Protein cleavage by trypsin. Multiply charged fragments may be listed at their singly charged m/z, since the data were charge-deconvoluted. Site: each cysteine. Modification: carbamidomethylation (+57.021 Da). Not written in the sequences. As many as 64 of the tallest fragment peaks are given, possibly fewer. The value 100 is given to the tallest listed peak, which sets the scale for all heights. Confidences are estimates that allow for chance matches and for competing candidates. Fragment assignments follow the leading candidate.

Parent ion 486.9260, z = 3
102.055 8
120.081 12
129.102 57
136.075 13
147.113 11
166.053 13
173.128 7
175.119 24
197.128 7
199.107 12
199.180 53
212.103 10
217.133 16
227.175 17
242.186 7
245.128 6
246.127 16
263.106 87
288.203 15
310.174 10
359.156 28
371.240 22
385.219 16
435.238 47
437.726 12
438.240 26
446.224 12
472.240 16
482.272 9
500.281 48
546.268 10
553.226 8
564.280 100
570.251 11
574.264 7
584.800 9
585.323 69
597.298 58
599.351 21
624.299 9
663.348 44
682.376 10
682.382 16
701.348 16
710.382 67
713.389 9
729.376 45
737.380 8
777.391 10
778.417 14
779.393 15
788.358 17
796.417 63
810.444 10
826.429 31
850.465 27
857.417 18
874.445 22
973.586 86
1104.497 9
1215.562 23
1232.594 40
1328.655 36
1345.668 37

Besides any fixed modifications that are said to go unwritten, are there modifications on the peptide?
Yes, it carries oxidation on M10.

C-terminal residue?
Arginine, i.e. R.

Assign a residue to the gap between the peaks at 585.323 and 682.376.
The gap equals 97.053 and corresponds to proline (P), which has a residue mass of 97.053.

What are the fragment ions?
m/z 102.06: immonium E
m/z 175.12: y1
m/z 199.18: a2
m/z 212.10: internal-PN
m/z 227.18: b2
m/z 242.19: internal-LK
m/z 288.20: y2
m/z 359.16: internal-KDD
m/z 371.24: y3-CH4SO
m/z 435.24: y3
m/z 437.73: y7 2+
m/z 472.24: internal-LKDD
m/z 500.28: y4-CH4SO
m/z 546.27: y4-H2O
m/z 564.28: y4
m/z 585.32: b5
m/z 599.35: y5-CH4SO
m/z 663.35: y5
m/z 682.38: b6
m/z 713.39: y6-CH4SO
m/z 777.39: y6
m/z 779.39: b7-NH3
m/z 796.42: b7
m/z 810.44: y7-CH4SO
m/z 857.42: y7-NH3
m/z 874.45: y7
m/z 1104.50: y9
m/z 1215.56: y10-NH3
m/z 1232.59: y10
m/z 1328.66: y11-NH3
m/z 1345.67: y11

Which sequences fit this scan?
LLKDDPNVEM[Oxidation]IR - 99%

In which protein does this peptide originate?
Uncharacterized protein LOC107808140 isoform X1 (LOC107808140, A0AC58T0R1, Nicotiana tabacum), residues 299 to 310.